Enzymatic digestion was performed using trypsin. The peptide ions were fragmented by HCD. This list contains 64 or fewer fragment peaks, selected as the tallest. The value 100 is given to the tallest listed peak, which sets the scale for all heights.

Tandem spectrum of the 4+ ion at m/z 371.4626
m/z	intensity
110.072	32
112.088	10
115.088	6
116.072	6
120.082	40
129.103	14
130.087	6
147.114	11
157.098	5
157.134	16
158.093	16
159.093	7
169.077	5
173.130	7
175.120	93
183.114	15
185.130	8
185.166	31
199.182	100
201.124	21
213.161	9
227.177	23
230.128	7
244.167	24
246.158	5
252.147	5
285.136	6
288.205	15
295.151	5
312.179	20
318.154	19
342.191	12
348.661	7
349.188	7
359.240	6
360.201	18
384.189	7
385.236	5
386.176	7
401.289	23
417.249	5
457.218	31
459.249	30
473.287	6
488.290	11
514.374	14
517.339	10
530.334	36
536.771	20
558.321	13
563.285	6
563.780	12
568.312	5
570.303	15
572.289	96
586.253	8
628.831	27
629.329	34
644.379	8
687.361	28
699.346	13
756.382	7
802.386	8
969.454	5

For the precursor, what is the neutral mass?
The expression (m/z − 1.00728) × 4 evaluates to 1481.821 Da.

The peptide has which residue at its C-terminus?
Arginine (R)

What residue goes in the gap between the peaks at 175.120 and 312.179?
For a gap of 137.059, the match is histidine (H), with residue mass 137.059.

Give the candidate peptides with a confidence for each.
ILLANRN[Deamidated]EVFHR (0.85) / ILLAN[Deamidated]RNEVFHR (0.15)

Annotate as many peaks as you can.
mz,ion
199.182,a2
572.289,y9(2+)
175.120,y1
120.082,F immonium
629.329,y10(2+) M+1
110.072,H immonium
457.218,internal ANRN[Deamidated]
459.249,y3
687.361,y5
628.831,y10(2+)
227.177,b2
536.771,y8(2+)
312.179,y2
157.134,internal LA-CO
158.093,y1-NH3
558.321,y4
342.191,internal ANR
563.780,y9-NH3(2+)
112.088,R-NH3 immonium
802.386,y6
185.130,internal LA
230.128,y3(2+)
285.136,internal FH
563.285,y9-H2O(2+)
295.151,y2-NH3

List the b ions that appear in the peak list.
b2.